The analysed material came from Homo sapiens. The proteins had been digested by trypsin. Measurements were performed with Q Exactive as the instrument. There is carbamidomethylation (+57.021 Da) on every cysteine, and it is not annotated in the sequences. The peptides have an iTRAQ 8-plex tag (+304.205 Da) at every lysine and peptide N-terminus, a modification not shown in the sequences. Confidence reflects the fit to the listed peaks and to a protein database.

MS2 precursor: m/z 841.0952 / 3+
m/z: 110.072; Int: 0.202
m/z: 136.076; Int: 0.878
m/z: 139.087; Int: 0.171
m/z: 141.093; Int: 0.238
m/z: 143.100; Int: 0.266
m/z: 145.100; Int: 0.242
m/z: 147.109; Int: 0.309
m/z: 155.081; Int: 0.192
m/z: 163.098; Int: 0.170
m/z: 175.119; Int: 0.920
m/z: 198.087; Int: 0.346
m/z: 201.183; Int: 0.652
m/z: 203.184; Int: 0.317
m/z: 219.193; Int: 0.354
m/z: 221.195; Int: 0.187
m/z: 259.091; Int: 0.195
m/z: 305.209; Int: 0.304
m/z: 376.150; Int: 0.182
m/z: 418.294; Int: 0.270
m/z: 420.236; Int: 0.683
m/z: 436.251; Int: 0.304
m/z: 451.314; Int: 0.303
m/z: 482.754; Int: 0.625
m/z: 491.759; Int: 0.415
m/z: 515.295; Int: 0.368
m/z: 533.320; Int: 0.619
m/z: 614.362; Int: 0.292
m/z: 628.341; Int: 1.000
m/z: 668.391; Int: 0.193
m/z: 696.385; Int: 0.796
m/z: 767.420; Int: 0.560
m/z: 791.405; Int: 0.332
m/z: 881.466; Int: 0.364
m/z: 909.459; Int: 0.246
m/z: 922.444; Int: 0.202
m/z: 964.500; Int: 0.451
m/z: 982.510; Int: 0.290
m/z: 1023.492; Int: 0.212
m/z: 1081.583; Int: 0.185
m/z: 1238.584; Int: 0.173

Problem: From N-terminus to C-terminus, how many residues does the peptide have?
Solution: A total of 21 residues.

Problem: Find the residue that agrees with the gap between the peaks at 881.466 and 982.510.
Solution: Taking the difference yields 101.044, in agreement with threonine (T), residue mass 101.048.

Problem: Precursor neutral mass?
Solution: Computed: 2520.264 Da. Method: (m/z − 1.00728) × 3.

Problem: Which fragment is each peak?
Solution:
- immonium Y, 136.08
- int(PG), 155.08
- y_1, 175.12
- b_1, 420.24
- b_2, 533.32
- y_6, 628.34
- a_3, 668.39
- b_3, 696.39
- b_4, 767.42
- y_7, 791.41
- b_5, 881.47
- b_6-H2O, 964.50
- b_6, 982.51
- b_7, 1081.58

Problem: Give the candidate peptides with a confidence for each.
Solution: DLYANTVLSGGSTM(ox)YPGIADR
How sure: fairly confident, 90%

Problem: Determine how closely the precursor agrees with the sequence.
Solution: The m/z should be 841.0897 in theory, so the error is +6.5 ppm.